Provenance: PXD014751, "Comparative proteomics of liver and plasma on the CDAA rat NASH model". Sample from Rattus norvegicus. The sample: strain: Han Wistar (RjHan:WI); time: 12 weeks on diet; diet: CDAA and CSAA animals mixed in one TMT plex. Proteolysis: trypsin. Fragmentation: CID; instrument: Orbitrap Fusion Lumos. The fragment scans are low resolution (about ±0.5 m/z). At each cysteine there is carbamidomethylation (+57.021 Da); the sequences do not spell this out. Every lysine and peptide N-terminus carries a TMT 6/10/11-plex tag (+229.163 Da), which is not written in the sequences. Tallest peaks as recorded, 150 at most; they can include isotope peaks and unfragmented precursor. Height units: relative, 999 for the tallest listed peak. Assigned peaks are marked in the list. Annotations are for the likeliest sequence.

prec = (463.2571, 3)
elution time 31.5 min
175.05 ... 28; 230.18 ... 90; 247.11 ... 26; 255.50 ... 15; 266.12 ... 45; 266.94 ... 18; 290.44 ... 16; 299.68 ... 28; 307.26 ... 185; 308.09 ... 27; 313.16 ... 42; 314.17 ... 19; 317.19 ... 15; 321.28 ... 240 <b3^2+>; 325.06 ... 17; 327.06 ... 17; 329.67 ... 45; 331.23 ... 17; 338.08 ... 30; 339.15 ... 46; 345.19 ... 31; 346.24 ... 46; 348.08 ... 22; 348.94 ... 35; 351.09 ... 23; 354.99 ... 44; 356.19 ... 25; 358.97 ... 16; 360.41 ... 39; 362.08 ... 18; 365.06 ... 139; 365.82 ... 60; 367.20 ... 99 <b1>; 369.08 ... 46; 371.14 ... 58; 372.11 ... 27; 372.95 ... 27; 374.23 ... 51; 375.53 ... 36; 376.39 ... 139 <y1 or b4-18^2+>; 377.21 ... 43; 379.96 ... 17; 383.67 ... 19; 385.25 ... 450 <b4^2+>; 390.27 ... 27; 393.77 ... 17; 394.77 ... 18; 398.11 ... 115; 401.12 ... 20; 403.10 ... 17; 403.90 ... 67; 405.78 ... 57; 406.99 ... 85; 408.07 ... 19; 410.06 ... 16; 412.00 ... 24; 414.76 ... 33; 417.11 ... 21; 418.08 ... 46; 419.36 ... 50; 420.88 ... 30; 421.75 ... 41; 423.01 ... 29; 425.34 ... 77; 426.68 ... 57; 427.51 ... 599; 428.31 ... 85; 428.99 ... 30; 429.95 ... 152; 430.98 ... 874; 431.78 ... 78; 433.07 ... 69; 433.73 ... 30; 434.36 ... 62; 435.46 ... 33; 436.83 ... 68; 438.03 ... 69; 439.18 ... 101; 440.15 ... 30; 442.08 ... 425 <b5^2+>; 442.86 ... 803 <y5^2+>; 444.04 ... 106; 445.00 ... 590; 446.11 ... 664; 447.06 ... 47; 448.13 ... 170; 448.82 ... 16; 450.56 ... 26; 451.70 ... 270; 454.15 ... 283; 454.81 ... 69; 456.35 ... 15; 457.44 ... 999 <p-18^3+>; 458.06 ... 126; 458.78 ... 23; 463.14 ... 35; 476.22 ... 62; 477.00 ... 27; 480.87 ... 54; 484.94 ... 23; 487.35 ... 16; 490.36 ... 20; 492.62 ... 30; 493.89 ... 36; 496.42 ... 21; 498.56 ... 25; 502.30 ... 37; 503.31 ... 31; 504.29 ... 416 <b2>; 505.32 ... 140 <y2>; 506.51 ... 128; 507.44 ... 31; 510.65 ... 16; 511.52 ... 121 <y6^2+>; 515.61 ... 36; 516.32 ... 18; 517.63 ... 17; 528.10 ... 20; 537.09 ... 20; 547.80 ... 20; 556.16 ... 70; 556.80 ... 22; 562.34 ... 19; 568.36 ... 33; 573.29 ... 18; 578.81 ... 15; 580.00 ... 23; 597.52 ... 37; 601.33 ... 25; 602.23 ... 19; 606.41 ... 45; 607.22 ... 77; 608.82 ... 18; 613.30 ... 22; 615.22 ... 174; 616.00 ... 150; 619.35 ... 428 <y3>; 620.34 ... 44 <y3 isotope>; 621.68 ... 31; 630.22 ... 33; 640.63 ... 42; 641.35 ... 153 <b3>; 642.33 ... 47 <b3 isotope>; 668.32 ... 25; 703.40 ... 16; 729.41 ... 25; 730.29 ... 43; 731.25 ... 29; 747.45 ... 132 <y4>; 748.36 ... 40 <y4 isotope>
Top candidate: HHHQNEK
How sure: 0.99
PTMs: only the fixed ones
Elemental formula: C54[13C]8H96N18[15N]2O16
Error: -2.0 ppm
Neutral mass: 1386.749 Da
Order not shown by the fragments: E6-K7